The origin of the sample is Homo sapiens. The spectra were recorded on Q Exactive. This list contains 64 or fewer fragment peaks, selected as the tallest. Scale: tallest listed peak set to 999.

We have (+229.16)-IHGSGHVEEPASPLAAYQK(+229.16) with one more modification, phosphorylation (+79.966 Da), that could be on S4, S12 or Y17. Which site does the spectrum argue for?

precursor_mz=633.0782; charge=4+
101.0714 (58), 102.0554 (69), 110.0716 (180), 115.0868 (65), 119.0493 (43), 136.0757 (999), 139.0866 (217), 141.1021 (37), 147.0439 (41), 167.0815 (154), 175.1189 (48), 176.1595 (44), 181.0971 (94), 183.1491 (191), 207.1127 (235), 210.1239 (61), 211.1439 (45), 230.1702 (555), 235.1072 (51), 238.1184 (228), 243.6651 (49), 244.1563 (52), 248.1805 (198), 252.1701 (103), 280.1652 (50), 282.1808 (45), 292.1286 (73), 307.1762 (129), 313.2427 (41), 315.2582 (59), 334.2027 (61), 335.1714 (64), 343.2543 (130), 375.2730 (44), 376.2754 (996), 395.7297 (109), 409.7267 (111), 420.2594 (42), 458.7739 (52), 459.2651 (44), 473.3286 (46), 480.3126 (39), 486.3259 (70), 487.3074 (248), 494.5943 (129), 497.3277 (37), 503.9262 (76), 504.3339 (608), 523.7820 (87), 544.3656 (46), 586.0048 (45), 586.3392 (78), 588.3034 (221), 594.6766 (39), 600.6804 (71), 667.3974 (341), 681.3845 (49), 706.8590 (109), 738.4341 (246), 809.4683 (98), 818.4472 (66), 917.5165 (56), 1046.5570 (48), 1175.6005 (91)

The modification is assigned to S12: (+229.16)-IHGSGHVEEPAS(+79.97)PLAAYQK(+229.16). Localization to S12 is in line with y3 at 667.3974, y4 at 738.4341 and y5 at 809.4683; localization to Y17 is not. Fits S12, not S4: b6^2 at 409.7267, b9^2 at 588.3034 and b9 at 1175.6005.

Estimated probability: 0.99
Peak labels:
| m/z | ion |
|---|---|
| 101.0714 | immonium Q |
| 102.0554 | immonium E |
| 110.0716 | immonium H |
| 136.0757 | immonium Y |
| 183.1491 | int(PL-CO) |
| 207.1127 | int(AY-CO) |
| 211.1439 | int(PL) |
| 230.1702 | tag ion |
| 235.1072 | int(AY) |
| 244.1563 | y2-NH3^2 |
| 282.1808 | int(PLA) |
| 292.1286 | int(YQ) |
| 315.2582 | a1 |
| 334.2027 | y3^2 |
| 343.2543 | b1 |
| 376.2754 | y1 |
| 409.7267 | b6^2 |
| 459.2651 | b7^2 |
| 480.3126 | b2 |
| 486.3259 | y2-H2O |
| 487.3074 | y2-NH3 |
| 504.3339 | y2 |
| 523.7820 | b8^2 |
| 588.3034 | b9^2 |
| 667.3974 | y3 |
| 681.3845 | b5 |
| 706.8590 | b12-H3PO4^2 |
| 738.4341 | y4 |
| 809.4683 | y5 |
| 818.4472 | b6 |
| 917.5165 | b7 |
| 1046.5570 | b8 |
| 1175.6005 | b9 |